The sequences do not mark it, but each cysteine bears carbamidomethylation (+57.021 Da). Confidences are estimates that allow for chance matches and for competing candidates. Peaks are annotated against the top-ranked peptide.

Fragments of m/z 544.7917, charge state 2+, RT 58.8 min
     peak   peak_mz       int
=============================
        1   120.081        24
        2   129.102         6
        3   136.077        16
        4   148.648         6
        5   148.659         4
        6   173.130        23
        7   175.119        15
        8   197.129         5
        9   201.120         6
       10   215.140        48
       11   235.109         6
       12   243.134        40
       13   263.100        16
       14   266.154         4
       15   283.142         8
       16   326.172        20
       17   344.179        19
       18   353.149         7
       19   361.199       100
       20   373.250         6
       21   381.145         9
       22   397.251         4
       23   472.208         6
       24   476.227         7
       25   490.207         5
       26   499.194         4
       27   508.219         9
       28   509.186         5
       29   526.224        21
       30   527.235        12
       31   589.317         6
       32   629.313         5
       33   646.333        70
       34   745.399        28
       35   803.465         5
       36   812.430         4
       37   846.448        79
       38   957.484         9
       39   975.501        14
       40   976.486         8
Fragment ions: 175.12 = y1, 361.20 = y2, 476.23 = y3, 589.32 = y4, 646.33 = y5, 745.40 = y6, 846.45 = y7, 975.50 = y8, 243.13 = b2, 344.18 = b3, 957.48 = y8-H2O, 326.17 = b3-H2O, 215.14 = a2
Proposed sequence: LETVGLDWR (confidence 0.99)
PTMs: none | Matched intensity: 66% | Backbone bonds with an ion: 8 of 8 | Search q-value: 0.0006 | Precursor neutral mass: 1087.569 Da

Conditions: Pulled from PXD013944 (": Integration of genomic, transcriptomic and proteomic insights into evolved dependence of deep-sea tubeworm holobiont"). Conditions of this sample: organism: Paraescarpia echinospica with endosymbiont; material: trophosome; setting: deep-sea cold seep. The proteins were cleaved with trypsin. Analysis was carried out on LTQ Orbitrap.